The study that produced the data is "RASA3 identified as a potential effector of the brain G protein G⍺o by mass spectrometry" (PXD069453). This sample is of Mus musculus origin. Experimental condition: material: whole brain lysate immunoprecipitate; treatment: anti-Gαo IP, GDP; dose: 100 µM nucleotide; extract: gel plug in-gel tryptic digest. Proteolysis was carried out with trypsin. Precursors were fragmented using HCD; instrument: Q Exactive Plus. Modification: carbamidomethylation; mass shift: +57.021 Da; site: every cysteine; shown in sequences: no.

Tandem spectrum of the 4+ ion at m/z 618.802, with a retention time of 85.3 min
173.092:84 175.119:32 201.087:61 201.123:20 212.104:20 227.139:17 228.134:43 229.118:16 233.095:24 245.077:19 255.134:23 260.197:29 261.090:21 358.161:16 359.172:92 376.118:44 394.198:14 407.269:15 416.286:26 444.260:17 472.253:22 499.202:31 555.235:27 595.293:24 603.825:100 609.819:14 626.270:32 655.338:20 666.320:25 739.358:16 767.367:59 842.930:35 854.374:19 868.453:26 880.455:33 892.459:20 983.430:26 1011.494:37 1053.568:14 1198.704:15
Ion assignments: 655.34 -> y5 | 868.45 -> y7 +NV | 1053.57 -> y9 +GK | 842.93 -> y15 2+ | 892.46 -> y16 2+ +V | 201.09 -> b2 +AE | 173.09 -> a2 | 358.16 -> EDL internal | 376.12 -> MED internal
Interpretation: AEMEDLVSSKDDVGKNVHELEK
Estimated confidence: highly likely
Modifications: none; Matched intensity: 26%; Backbone bonds with an ion: 6 of 21; From protein: Myosin-11 (Myh11, O08638); Residues: 1511-1532; Measured neutral mass: 2471.179 Da